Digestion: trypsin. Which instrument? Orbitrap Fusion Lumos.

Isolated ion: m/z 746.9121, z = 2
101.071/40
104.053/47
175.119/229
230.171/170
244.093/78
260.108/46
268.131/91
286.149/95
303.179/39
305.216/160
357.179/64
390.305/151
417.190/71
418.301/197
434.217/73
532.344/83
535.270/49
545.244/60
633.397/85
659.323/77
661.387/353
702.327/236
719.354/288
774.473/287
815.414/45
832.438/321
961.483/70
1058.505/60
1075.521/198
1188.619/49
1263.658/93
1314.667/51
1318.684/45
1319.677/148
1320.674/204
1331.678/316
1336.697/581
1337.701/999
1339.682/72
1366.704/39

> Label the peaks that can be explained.
175.119	y1 +R
303.179	y2 +Q
434.217	y3 +M
535.270	y4 +T
719.354	y6 +PS
832.438	y7 +L
961.483	y8 +E
1075.521	y9 +N
418.301	b1 +[TMTpro]-I
532.344	b2 +N
661.387	b3 +E
774.473	b4 +L
286.149	y2-NH3
417.190	y3-NH3
702.327	y6-NH3
815.414	y7-NH3
1058.505	y9-NH3
390.305	a1
633.397	a3
244.093	internal NE
260.108	internal MQ
357.179	internal NEL
545.244	internal PSTMQ
101.071	imm Q
104.053	imm M
305.216	whole tag

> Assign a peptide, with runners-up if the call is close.
[TMTpro]-INELPSTMQR, almost certain

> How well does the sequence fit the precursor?
Error +3.8 ppm vs. calculated m/z 746.9093.

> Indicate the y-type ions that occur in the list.
y1, y2, y3, y4, y6, y7, y8 and y9.